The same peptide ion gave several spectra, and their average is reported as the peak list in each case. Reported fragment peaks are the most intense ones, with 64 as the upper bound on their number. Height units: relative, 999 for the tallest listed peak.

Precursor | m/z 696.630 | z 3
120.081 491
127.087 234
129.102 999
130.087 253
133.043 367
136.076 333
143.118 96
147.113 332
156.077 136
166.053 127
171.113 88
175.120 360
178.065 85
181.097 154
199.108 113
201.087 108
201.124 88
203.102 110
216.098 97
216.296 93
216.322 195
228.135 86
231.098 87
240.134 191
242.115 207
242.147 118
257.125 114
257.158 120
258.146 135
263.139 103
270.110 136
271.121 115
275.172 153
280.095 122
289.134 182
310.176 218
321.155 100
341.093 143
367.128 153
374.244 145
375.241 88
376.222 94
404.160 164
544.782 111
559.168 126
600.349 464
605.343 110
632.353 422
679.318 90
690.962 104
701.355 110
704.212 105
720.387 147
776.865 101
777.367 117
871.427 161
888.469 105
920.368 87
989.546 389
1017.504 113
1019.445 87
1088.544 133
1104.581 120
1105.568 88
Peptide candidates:
- QSC[Carbamidomethyl]C[Carbamidomethyl]ADFMAEC[Carbamidomethyl]KPQVTR | 99%
Mods: carbamidomethylation on C3, carbamidomethylation on C4 and carbamidomethylation on C11 | Calculated mass: 2086.8693 Da | Matched intensity: 26% | Bonds covered: 8 of 16
Labelled peaks:
120.081 491 (imm(F))
127.087 234 (unassigned)
129.102 999 (unassigned)
130.087 253 (unassigned)
133.043 367 (imm(C(cam)))
136.076 333 (unassigned)
143.118 96 (unassigned)
147.113 332 (unassigned)
156.077 136 (unassigned)
166.053 127 (unassigned)
171.113 88 (unassigned)
175.120 360 (y1+)
178.065 85 (unassigned)
181.097 154 (unassigned)
199.108 113 (unassigned)
201.087 108 (unassigned)
201.124 88 (unassigned)
203.102 110 (unassigned)
216.098 97 (b2+)
216.296 93 (unassigned)
216.322 195 (unassigned)
228.135 86 (unassigned)
231.098 87 (unassigned)
240.134 191 (unassigned)
242.115 207 (unassigned)
242.147 118 (unassigned)
257.125 114 (unassigned)
257.158 120 (unassigned)
258.146 135 (unassigned)
263.139 103 (unassigned)
270.110 136 (unassigned)
271.121 115 (unassigned)
275.172 153 (unassigned)
280.095 122 (unassigned)
289.134 182 (unassigned)
310.176 218 (unassigned)
321.155 100 (unassigned)
341.093 143 (unassigned)
367.128 153 (unassigned)
374.244 145 (unassigned)
375.241 88 (y3+)
376.222 94 (unassigned)
404.160 164 (unassigned)
544.782 111 (y9++)
559.168 126 (unassigned)
600.349 464 (y5+)
605.343 110 (unassigned)
632.353 422 (unassigned)
679.318 90 (unassigned)
690.962 104 (prec-NH3+++)
701.355 110 (unassigned)
704.212 105 (b6-H2O+)
720.387 147 (unassigned)
776.865 101 (y13++)
777.367 117 (y13++ isotope)
871.427 161 (y7-NH3+)
888.469 105 (y7+)
920.368 87 (unassigned)
989.546 389 (unassigned)
1017.504 113 (y8+)
1019.445 87 (unassigned)
1088.544 133 (y9+)
1104.581 120 (unassigned)
1105.568 88 (unassigned)

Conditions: Biological source: Escherichia coli. Fragmentation | HCD.